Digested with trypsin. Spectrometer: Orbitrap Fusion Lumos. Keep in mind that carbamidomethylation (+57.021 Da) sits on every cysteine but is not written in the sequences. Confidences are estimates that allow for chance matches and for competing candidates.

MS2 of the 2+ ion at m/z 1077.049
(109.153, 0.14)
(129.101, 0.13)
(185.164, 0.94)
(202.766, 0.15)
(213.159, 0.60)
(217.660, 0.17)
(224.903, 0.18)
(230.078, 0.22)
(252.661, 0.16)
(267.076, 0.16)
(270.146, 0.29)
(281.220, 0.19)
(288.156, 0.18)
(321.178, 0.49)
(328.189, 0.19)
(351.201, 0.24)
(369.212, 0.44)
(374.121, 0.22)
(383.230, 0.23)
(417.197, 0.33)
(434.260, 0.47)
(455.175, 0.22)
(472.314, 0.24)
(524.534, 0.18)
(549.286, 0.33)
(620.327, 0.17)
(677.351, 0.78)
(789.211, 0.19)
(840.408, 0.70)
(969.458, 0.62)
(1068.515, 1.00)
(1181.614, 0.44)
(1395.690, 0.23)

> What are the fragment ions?
129.101 y1-H2O, 185.164 a2, 213.159 b2, 270.146 int. SSI-H2O, 288.156 int. SSI, 321.178 y3, 328.189 int. DVI, 369.212 b4-H2O, 374.121 int. EED, 417.197 int. SSIE, 434.260 y4, 549.286 y5, 620.327 y6, 677.351 y7, 840.408 y8, 969.458 y9, 1068.515 y10, 1181.614 y11, 1395.690 y13

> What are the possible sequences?
LVSSIEEDVIVEYGADISSK [99%]

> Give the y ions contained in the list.
y3, y4, y5, y6, y7, y8, y9, y10, y11 and y13.

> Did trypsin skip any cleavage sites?
Zero missed sites.

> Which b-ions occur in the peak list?
b2.